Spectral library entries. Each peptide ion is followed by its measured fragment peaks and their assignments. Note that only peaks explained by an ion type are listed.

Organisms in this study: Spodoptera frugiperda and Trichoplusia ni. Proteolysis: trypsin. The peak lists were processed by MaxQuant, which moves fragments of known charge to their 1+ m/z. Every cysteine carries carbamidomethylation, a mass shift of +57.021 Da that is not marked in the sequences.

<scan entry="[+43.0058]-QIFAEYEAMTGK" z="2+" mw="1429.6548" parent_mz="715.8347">
<mz_array>120.081 130.086 136.075 144.077 147.113 172.072 204.133 268.130 285.156 305.181 348.155 364.151 432.226 436.223 507.260 799.365 928.410 999.446 1146.512 1259.599</mz_array>
<intensity_array>4 2 3 17 3 100 9 3 38 20 3 5 4 13 17 24 15 57 56 16</intensity_array>
<annotation>"immonium F" "y1-NH3" "immonium Y" "a1" "y1" "b1" "y2" "b2-NH3" "b2" "y3" "internal-FAE" "internal-AEY" "b3" "y4" "y5" "y7" "y8" "y9" "y10" "y11"</annotation>
</scan>
Match confidence: 0.90

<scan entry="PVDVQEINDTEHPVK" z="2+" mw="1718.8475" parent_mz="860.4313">
<mz_array>130.086 147.113 169.134 187.107 197.129 215.103 228.134 235.119 246.180 312.156 343.162 343.235 383.229 411.227 462.282 480.292 539.291 668.330 939.460 1052.533 1164.553 1181.574 1292.630 1309.630 1408.702 1523.745</mz_array>
<intensity_array>3 7 55 5 24 6 5 5 5 100 7 30 22 19 9 17 5 17 24 33 6 43 20 26 14 17</intensity_array>
<annotation>"y1-NH3" "y1" "a2" "internal-VD-CO" "b2" "internal-VD" "internal-VQ" "internal-HP" "y2" "b3" "internal-DVQ" "y3" "a4" "b4" "y4-H2O" "y4" "b5" "b6" "y8" "y9" "y10-NH3" "y10" "y11-NH3" "y11" "y12" "y13"</annotation>
</scan>
Match confidence: 0.99